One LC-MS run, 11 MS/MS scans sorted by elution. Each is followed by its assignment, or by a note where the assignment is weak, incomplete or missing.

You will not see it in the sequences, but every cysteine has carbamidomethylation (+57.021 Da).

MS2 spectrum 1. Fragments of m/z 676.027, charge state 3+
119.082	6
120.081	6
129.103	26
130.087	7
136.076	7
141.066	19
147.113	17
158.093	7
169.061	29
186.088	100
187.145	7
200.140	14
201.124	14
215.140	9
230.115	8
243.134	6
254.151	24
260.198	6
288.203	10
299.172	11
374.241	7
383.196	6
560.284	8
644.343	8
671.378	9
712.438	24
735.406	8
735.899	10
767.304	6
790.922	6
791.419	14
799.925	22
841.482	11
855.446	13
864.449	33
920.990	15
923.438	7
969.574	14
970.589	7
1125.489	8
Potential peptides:
1. ANIEQEGN(deam)TVKEPIQNIK, 0.80
2. ANIEQ(deam)EGNTVKEPIQNIK, 0.15
Protein: Lipoxygenase 2, chloroplastic (LOX2, P38418); Species: Arabidopsis thaliana
Ion assignments (best match):
129.103	y1-H2O
130.087	y1-NH3
147.113	y1
158.093	a2
169.061	b2-NH3
186.088	b2
201.124	int TV
215.140	int IE-CO
243.134	int IE
260.198	y2
299.172	b3
374.241	y3
671.378	y12^2
712.438	y6
735.899	y13^2
790.922	y14-H2O^2
791.419	y14-NH3^2
799.925	y14^2
841.482	y7
855.446	y15-H2O^2
864.449	y15^2
920.990	y16^2
969.574	y8

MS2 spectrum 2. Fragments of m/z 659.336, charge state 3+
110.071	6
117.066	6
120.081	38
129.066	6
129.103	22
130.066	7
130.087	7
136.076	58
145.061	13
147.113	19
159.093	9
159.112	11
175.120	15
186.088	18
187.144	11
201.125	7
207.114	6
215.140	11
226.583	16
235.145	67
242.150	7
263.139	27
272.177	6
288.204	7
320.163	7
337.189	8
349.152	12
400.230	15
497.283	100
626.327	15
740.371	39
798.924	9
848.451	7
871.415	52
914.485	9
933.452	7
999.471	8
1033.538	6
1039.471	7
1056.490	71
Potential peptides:
1. SGSFYSLSLWGKEEEKK with an M+1 precursor, 0.60
Ion assignments:
117.066	a2
120.081	imm(F)
129.103	y1-H2O
130.087	y1-NH3
136.076	imm(Y)
145.061	b2
147.113	y1
159.093	imm(W)
798.924	y13^2
1033.538	y8

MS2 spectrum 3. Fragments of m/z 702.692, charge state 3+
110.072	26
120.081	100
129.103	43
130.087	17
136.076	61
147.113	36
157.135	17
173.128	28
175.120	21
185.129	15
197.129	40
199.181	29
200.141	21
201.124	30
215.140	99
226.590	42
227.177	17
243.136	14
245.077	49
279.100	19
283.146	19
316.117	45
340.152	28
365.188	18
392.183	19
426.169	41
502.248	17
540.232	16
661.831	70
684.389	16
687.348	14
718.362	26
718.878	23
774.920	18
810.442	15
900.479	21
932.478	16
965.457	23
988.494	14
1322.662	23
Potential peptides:
1. EIDEALIN(deam)GHIDIAVHSMK, 0.85
Formula: C91H148N24O31S; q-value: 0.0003; Stretches of unproven order: E1-I2, D3-E4, N8-I11, D12-V15, S17-M18
Ion assignments:
110.072	imm(H)
129.103	y1-H2O
130.087	y1-NH3
147.113	y1
215.140	a2
243.136	b2
316.117	int DEA
340.152	b3-H2O
365.188	y3
502.248	y4
540.232	b5-H2O
661.831	y12^2
774.920	y14^2
810.442	y15^2
900.479	y8
932.478	y17^2
1322.662	y12

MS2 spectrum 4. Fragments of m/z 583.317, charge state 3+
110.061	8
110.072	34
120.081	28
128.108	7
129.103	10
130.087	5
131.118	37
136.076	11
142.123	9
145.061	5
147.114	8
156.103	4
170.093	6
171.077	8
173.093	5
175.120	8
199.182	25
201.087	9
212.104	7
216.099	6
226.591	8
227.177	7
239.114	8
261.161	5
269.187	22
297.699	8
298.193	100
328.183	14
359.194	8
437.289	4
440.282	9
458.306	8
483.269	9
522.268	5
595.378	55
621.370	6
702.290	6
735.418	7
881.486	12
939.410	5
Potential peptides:
1. AEEALIESGLNYAIVR, 0.80
Ion assignments:
136.076	imm(Y)
173.093	a2
175.120	y1
201.087	b2
458.306	y4
621.370	y5
735.418	y6

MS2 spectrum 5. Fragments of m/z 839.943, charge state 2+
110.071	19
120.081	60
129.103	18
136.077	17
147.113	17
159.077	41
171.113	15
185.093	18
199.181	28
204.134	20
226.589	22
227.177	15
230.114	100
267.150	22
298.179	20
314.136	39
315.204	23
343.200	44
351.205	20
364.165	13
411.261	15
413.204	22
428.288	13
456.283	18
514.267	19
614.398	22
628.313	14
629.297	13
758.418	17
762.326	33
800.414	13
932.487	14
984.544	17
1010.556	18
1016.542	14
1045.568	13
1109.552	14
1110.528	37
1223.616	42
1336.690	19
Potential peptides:
1. TGALLLD(-h2o)GNTLNYFGK, 0.75
2. TGALLLDGNT(-h2o)LNYFGK, 0.15
Ion assignments (best match):
120.081	imm(F)
129.103	y1-H2O
136.077	imm(Y)
147.113	y1
159.077	b2
199.181	int LL-CO
204.134	y2
227.177	int LL
230.114	b3
315.204	a4
343.200	b4
351.205	y3
428.288	a5
456.283	b5
514.267	y4
628.313	y5
1110.528	y10
1223.616	y11
1336.690	y12

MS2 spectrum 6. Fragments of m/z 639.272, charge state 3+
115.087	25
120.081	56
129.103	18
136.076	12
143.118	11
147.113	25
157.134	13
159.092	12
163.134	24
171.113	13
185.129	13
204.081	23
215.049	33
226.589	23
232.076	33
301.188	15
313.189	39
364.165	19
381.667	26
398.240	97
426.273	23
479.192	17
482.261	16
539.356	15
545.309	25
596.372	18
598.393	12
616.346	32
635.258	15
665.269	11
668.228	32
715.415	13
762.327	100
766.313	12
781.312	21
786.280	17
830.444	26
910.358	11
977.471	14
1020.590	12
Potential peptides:
1. ACPTDVLEMIPWDGCK + an aluminium ion in place of three protons (+23.958 Da) (site open), 0.90
Protein: Photosystem I iron-sulfur center (psaC, P62090); Species: Arabidopsis thaliana
Ion assignments:
129.103	y1-H2O
147.113	y1
159.092	imm(W)
204.081	a2
232.076	b2
364.165	y3
381.667	y6^2
479.192	y4
665.269	y5
668.228	b6
762.327	y6
781.312	b7
910.358	b8

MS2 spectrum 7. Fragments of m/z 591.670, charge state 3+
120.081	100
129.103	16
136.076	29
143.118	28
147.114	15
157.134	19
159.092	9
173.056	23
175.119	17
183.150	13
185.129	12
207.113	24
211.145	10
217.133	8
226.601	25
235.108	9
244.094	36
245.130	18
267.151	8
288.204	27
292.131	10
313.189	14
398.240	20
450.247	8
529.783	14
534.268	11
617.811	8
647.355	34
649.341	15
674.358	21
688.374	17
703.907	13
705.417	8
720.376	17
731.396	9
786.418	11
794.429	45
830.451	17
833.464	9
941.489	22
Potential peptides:
1. AYGAPPIVVALAAQGAFR with an M+1 precursor, 0.90
Formula: C83H130N22O21; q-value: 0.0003; Stretches of unproven order: A1-Y2, P5-A10, A13-Q14, G15-F17
Ion assignments:
120.081	imm(F)
136.076	imm(Y)
175.119	y1
207.113	a2
235.108	b2
292.131	b3
450.247	y4
649.341	y6
705.417	y14^2
720.376	y7
833.464	y8

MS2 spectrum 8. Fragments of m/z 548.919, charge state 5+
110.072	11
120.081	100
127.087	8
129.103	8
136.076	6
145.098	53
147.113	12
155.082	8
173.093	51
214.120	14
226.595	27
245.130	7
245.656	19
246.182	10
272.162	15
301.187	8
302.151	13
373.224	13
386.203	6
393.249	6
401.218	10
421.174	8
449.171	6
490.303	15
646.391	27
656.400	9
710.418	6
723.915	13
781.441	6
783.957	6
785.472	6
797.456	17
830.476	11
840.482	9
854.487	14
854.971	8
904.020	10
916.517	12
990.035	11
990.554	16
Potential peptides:
1. TAVNPLLRGVEVGLAHGFFLVGPFVK with an M+3 precursor, 0.90
Formula: C131H205N33O31; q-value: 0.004; Protein: Photosystem I reaction center subunit XI, chloroplastic (PSAL, Q9SUI4); Species: Arabidopsis thaliana; Stretches of unproven order: T1-A2, P5-L14, A15-F18, V21-G22
Ion assignments:
110.072	imm(H)
120.081	imm(F)
129.103	y1-H2O
145.098	a2
147.113	y1
155.082	b2-H2O
173.093	b2
214.120	int VN
245.130	int PF
245.656	y4^2
246.182	y2
272.162	b3
302.151	int GPF
386.203	b4
393.249	y3
401.218	int VGPF
490.303	y4
646.391	y6
710.418	b14^2
916.517	b18^2
990.035	b19^2

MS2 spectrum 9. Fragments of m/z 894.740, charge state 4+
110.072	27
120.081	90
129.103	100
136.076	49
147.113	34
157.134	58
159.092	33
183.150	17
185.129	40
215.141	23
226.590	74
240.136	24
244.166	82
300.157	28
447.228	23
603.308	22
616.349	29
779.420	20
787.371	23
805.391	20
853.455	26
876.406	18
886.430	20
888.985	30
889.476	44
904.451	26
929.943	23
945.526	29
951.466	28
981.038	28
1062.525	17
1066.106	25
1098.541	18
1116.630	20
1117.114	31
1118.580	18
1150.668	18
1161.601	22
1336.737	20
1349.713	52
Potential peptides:
1. ATMTDATLVAGPTLTGLALAVEKPGSFIVEYNVPK with an M+1 precursor, 0.90
Formula: C162H264N38O50S; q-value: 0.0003; Stretches of unproven order: A1-L8, A10-L14, G16-L17, V21-K23, P24-V33
Ion assignments:
120.081	imm(F)
129.103	y1-H2O
136.076	imm(Y)
147.113	y1
157.134	int LA-CO
185.129	int LA
215.141	int TL
244.166	y2
300.157	int AVE
603.308	y5-NH3
787.371	b8-H2O
805.391	b8
853.455	y15^2
886.430	b9-H2O
888.985	y16^2
904.451	b9
945.526	y17^2
981.038	y18^2
1066.106	y20^2
1116.630	y21^2
1349.713	y12

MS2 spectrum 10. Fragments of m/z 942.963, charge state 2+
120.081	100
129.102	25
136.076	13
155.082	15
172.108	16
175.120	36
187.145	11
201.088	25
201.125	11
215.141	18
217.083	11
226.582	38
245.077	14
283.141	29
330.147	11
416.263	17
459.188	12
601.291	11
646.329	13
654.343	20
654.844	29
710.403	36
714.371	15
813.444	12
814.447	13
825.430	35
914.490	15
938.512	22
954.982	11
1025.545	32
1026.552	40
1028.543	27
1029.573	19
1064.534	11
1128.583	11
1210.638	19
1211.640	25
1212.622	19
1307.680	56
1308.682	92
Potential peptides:
1. SVSELVEEDVLQMFMK with an M+1 precursor, 0.40
2. EDDVTIKHGTQSRENR, 0.05
Ion assignments (best match):
120.081	imm(F)
129.102	y1-H2O

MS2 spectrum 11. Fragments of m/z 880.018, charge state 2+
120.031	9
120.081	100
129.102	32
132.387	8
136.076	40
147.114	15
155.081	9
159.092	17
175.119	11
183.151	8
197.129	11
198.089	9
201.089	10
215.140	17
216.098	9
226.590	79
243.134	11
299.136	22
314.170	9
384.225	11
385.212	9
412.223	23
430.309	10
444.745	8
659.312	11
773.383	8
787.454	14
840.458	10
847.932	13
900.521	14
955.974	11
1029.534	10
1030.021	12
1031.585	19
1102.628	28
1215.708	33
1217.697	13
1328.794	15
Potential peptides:
1. GSATIILAMLEEVGILK with an M+1 precursor, 0.99
Formula: C79H140N18O24S; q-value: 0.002; Stretches of unproven order: G1-A3, T4-I5, M9-L10, E11-V13, G14-L16
Ion assignments:
129.102	y1-H2O
147.114	y1
198.089	b3-H2O
216.098	b3
299.136	b4-H2O
412.223	b5-H2O
430.309	y4
787.454	y7
840.458	b9-H2O
1031.585	y9
1102.628	y10
1215.708	y11
1328.794	y12

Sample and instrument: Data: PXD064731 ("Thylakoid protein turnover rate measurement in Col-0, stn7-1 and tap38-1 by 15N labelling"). Material from Arabidopsis thaliana was analysed. Recorded for this sample: strain: Col-0; genotype: wild type; treatment: 15N metabolic labelling. Protein digestion was performed with trypsin. Tandem mass spectra were obtained on Orbitrap Exploris 240 by means of HCD fragmentation.